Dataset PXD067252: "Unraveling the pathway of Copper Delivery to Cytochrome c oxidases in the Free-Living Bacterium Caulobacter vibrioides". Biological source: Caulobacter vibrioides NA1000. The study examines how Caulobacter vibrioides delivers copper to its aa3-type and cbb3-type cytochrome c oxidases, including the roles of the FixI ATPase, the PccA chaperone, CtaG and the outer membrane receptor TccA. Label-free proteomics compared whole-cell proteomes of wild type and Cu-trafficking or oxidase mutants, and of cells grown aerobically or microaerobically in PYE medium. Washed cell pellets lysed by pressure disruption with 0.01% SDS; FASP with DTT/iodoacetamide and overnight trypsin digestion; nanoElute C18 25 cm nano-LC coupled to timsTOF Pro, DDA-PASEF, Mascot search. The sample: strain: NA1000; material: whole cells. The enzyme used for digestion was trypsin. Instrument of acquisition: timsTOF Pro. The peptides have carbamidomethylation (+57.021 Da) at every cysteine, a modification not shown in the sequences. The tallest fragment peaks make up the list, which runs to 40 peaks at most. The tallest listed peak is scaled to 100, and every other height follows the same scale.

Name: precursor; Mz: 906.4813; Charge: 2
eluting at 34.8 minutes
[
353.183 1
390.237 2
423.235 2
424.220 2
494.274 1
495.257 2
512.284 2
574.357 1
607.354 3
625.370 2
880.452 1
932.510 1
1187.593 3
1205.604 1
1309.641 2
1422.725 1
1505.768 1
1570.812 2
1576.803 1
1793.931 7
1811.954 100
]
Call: QIAGAALGT(-h2o)DGSVDAITAAK [0.25]; QIAGAALGTD(-h2o)GSVDAITAAK [0.10]
The site of the modification is ambiguous.
Explained peaks (best match): {"1811.95": "p", "607.35": "b_7-18", "1187.59": "y_13", "495.26": "b_6-17", "424.22": "b_5-17", "512.28": "b_6", "1570.81": "y_18", "625.37": "b_7", "1309.64": "b_15", "390.24": "y_4", "423.24": "b_5-18", "1422.73": "b_16", "1576.80": "b_18-18", "494.27": "b_6-18", "880.45": "b_10", "353.18": "b_4-17", "574.36": "y_6", "932.51": "y_10", "1505.77": "b_17-18"}